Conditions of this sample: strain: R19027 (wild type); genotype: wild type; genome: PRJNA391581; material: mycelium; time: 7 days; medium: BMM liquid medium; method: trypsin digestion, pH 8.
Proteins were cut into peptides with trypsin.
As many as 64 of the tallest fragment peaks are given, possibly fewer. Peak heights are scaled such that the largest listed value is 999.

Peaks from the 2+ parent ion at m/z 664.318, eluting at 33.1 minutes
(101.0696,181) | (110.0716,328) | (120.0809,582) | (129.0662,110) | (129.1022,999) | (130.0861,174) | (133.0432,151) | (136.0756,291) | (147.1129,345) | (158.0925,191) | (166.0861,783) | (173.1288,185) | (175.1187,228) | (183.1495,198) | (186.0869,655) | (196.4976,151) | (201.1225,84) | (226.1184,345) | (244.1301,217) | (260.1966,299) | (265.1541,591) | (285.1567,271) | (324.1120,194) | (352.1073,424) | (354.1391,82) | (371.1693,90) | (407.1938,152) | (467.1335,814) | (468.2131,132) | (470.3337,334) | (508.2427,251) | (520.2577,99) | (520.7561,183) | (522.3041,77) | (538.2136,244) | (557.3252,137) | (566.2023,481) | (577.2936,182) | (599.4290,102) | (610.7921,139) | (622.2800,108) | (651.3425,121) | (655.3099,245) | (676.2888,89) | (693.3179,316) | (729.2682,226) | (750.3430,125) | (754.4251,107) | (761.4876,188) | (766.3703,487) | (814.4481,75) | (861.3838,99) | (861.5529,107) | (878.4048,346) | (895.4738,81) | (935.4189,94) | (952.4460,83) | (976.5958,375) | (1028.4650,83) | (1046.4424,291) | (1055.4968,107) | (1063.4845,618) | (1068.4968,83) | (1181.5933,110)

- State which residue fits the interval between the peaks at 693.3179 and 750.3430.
  The gap amounts to 57.0251; the matching residue is glycine (G) at residue mass 57.0215.

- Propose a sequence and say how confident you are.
  1) DKYTNAGQGQVF | 99%

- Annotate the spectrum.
  166.09,y1+ +F
265.15,y2+ +V
244.13,b2+ +DK
407.19,b3+ +Y
508.24,b4+ +T
622.28,b5+ +N
693.32,b6+ +A
750.34,b7+ +G
878.40,b8+ +Q
935.42,b9+ +G
468.21,b9++
1063.48,b10+ +Q
226.12,b2-H2O+
676.29,b6-NH3+
861.38,b8-NH3+
1046.44,b10-NH3+
655.31,precursor-H2O++
285.16,internal GQV
371.17,internal NAGQ
101.07,Q immonium
120.08,F immonium
136.08,Y immonium

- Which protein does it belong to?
  UDP-N-acetylglucosamine diphosphorylase (SMACR_12608, A0A8S9A7S6), residues 18 to 29.